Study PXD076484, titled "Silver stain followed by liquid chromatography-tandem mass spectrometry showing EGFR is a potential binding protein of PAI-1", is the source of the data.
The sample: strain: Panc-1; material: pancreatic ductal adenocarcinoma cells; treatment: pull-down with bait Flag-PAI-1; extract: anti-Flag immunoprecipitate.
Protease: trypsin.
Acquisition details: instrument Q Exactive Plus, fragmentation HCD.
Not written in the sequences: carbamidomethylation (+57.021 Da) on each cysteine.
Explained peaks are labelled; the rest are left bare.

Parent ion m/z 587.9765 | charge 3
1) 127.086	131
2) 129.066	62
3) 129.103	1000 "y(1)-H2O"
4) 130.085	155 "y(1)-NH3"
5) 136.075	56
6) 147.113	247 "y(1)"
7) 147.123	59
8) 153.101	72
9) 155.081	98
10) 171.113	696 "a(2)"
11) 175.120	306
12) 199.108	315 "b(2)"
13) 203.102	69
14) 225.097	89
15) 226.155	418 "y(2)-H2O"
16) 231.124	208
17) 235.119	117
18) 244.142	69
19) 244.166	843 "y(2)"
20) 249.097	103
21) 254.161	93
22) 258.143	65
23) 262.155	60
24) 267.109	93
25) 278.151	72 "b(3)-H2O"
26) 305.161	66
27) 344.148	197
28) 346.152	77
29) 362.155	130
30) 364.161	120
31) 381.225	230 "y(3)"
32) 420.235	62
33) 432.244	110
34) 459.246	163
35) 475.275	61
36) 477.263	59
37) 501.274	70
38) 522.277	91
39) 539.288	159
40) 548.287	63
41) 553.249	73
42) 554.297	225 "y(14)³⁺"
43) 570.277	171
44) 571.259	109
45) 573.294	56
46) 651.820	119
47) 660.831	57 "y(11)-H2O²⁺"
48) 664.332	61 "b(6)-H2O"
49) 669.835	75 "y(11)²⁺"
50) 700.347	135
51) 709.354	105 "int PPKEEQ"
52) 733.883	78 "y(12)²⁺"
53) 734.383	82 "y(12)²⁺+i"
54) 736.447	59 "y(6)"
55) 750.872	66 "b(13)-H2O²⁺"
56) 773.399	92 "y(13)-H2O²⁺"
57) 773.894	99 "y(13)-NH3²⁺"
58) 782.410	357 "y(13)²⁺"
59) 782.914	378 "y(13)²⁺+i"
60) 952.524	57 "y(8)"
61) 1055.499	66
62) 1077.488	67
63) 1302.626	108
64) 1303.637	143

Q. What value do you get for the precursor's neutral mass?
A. It is 1760.908 Da, since (m/z − 1.00728) × 3 gives that value.

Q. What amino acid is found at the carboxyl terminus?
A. K, that is, lysine.

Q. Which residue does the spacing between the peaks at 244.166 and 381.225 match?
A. Observed 137.059, residue mass 137.059, matched to histidine (H).

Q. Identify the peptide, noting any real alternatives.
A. TPPKEEQSENLKHPK
Confidence: near certain, 99%